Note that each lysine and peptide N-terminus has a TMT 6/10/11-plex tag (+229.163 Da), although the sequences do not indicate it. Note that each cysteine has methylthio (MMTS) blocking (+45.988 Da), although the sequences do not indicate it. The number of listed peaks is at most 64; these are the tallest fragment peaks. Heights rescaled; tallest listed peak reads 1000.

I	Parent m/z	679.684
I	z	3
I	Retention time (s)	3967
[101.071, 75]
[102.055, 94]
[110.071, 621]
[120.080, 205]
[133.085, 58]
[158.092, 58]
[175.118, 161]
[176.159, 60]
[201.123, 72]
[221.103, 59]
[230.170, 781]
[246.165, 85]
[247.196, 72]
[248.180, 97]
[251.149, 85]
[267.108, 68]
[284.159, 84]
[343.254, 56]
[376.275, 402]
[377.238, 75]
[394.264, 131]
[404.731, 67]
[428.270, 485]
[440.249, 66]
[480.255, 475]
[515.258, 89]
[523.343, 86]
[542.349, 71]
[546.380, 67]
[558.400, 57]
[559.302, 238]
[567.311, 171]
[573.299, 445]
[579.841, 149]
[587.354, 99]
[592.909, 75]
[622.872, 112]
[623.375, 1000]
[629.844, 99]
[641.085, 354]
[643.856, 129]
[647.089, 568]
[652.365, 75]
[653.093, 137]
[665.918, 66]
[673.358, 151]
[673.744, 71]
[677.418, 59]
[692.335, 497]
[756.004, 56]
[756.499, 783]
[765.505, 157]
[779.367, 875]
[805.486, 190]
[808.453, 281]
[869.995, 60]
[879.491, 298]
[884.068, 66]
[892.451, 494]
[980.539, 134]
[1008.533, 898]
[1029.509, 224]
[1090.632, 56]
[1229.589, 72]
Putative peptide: FW[+3.9949]LQAEHLSPDASFR 0.90
Mods: oxidation to kynurenine on W2 | Theoretical neutral mass: 2036.0319 Da | Share of listed intensity explained: 54% | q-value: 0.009 | Measured neutral mass: 2036.030 Da | Order not fixed by the main ion series: L3-Q4, P10-D11, A12-F14
What each peak is:
* 1008.533 = b6
* 779.367 = y7
* 230.170 = intact tag
* 110.071 = imm H
* 692.335 = y6
* 892.451 = y8
* 480.255 = y4
* 573.299 = b7^2
* 879.491 = b5
* 808.453 = b4
* 1029.509 = y9
* 120.080 = imm F
* 567.311 = b2
* 175.118 = y1
* 673.358 = b9^2
* 980.539 = a6
* 629.844 = b8^2
* 102.055 = imm E
* 515.258 = y9^2
* 251.149 = internal HL
* 377.238 = b1
* 101.071 = imm Q
* 201.123 = internal LS
* 1229.589 = y11
* 267.108 = internal EH
* 158.092 = y1-17

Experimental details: Species: Mus musculus. Recorded for this sample: strain: C57BL/6J; material: quadriceps muscle; extract: TiO2 phosphopeptide enrichment (acetyl-lysine flow-through); sex: female; mixed groups: young, aged, aged + Corylin, pooled reference. The protein sample was treated with trypsin for digestion. MS used: Orbitrap Fusion Lumos.